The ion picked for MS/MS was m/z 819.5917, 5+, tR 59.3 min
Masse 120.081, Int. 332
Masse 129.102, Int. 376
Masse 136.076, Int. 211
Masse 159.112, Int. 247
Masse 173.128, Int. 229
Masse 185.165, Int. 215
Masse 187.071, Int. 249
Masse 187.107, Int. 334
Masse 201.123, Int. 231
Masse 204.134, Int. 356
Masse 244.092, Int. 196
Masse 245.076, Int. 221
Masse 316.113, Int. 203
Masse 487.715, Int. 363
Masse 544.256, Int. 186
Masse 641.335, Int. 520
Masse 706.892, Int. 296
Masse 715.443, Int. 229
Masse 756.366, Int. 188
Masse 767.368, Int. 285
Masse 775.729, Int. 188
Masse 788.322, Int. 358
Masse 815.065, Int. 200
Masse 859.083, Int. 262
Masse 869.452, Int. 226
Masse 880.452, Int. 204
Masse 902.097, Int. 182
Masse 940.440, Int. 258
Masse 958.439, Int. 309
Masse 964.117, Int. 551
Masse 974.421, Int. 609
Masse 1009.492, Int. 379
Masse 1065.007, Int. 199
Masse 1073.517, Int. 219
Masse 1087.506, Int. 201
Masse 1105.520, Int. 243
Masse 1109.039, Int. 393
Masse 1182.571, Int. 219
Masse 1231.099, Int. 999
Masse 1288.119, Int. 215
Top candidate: VSN[Deamidated]GAGTMSVSLVADENPFAQGALRSEDC[Carbamidomethyl]FILDHGKDGK, moderate, 80% / something else, very weak, 20%
Peaks accounted for: 204.13 [y2 +GK], 641.34 [y6], 756.37 [y7 +D], 869.45 [y8 +L], 1009.49 [y18^2+], 1073.52 [y19^2+ +Q], 1109.04 [y20^2+ +A], 1182.57 [y21^2+ +F], 1231.10 [y22^2+ +P], 1288.12 [y23^2+ +N], 859.08 [y23^3+], 902.10 [y24^3+ +E], 940.44 [y25^3+ +D], 964.12 [y26^3+ +A], 187.11 [b2 +VS], 1105.52 [b12], 129.10 [y1-H2O], 1065.01 [y19-NH3^2+], 788.32 [b9-H2O], 974.42 [b11-H2O], 1087.51 [b12-H2O], 159.11 [a2], 173.13 [internal SL-CO], 187.07 [internal AD], 201.12 [internal SL], 244.09 [internal EN], 245.08 [internal DE], 316.11 [internal ADE], 120.08 [imm F]

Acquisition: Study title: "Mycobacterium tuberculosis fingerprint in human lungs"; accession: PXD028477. The study's record names Homo sapiens and Mycobacterium tuberculosis H37Rv. Sample details: material: exhaled breath condensate; extract: total protein, trypsin digest. Protein cleavage by trypsin. Recorded on Q Exactive HF-X.